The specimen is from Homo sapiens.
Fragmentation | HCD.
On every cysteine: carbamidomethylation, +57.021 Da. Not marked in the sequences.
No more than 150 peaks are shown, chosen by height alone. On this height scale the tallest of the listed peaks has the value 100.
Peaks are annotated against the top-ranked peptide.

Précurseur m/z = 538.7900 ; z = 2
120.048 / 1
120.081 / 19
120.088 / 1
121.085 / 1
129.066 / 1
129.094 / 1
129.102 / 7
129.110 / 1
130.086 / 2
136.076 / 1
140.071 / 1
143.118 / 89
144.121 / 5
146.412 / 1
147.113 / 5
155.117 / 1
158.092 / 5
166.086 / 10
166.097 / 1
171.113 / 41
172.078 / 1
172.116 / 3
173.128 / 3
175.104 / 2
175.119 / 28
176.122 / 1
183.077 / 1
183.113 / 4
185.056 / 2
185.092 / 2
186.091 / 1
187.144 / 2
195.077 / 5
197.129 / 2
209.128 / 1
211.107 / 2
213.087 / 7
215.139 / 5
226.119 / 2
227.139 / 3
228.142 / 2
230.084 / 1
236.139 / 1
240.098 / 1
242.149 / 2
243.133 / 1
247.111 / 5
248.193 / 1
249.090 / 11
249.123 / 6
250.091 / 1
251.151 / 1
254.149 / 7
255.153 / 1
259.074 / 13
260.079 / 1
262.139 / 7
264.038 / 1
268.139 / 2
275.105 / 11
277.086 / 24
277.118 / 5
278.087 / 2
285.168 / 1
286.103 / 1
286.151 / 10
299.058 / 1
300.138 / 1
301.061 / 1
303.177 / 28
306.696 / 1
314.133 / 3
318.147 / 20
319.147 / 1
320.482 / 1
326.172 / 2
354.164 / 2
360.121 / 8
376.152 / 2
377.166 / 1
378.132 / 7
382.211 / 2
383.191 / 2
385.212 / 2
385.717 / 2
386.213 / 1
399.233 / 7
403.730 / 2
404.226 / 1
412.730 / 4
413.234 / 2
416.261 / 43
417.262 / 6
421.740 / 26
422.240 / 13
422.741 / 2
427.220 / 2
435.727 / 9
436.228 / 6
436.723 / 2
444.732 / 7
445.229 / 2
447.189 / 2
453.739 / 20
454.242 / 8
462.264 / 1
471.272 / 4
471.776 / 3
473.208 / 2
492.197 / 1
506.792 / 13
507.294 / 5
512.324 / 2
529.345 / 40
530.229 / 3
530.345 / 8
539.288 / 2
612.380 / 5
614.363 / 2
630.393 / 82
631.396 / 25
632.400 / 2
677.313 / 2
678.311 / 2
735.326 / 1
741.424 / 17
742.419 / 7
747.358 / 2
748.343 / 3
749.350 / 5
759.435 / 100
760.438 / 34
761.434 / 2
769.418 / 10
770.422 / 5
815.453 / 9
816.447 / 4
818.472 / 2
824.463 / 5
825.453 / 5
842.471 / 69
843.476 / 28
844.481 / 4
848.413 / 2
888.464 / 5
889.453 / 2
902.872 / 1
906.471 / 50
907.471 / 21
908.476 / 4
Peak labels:
- y6, 759.435
- a2, 143.118
- y5, 630.393
- y7-CH4SO, 842.471
- y7, 906.471
- y3, 416.261
- b2, 171.113
- y4, 529.345
- y6 iso1, 760.438
- y1, 175.119
- y2, 303.177
- y7-CH4SO iso1, 843.476
- y7-CH4SO++, 421.740
- y5 iso1, 631.396
- int(M(ox)E), 277.086
- y7 iso1, 907.471
- y7++, 453.739
- b3, 318.147
- y6-H2O, 741.424
- int(M(ox)E-H2O), 259.074
- y7-CH4SO++ iso1, 422.240
- p-CH4SO++, 506.792
- int(M(ox)E-CO), 249.090
- y2-NH3, 286.151
- int(M(ox)ET-H2O), 360.121
- y4 iso1, 530.345
- y7++ iso1, 454.242
- y3-NH3, 399.233
- y7-H2O++, 444.732
- b3-CH4SO, 254.149
- int(M(ox)ET), 378.132
- y3 iso1, 417.262
- int(TL), 215.139
- a2 iso1, 144.121
- int(VM(ox)), 247.111
- y1-NH3, 158.092
- y7-H2O, 888.464
- y5-H2O, 612.380
- p-CH4SO++ iso1, 507.294
- y7-CH4SO iso2, 844.481
- y7 iso2, 908.476
- b2 iso1, 172.116
- b5-H2O, 530.229
- y6 iso2, 761.434
- int(TL-H2O), 197.129
- y7-CH4SO++ iso2, 422.741
- b4, 447.189
- y5 iso2, 632.400
- int(LQ), 242.149
- b4-CH4SO, 383.191
- int(VM(ox)E), 376.152
- int(TL-CO), 187.144
- int(M(ox)E) iso1, 278.087
- y1 iso1, 176.122
- int(M(ox)E-H2O) iso1, 260.079
- y5-H2O++, 306.696
- y2-H2O, 285.168
- b3-H2O, 300.138
- b3-CH4SO iso1, 255.153
- int(M(ox)E-CO) iso1, 250.091
Possible peptides:
1) AVM(ox)ETLLQR: 99%
Chemical formula: C45H81N13O15S
Calculated monoisotopic mass: 1075.5696 Da
Mass error: -3.8 ppm
Protein match: AT-rich interactive domain-containing protein 3A (ARID3A, Q99856)
Residues: 5-13
Species: Homo sapiens
Observed mass: 1075.565 Da
Order not fixed by the main ion series: A1-V2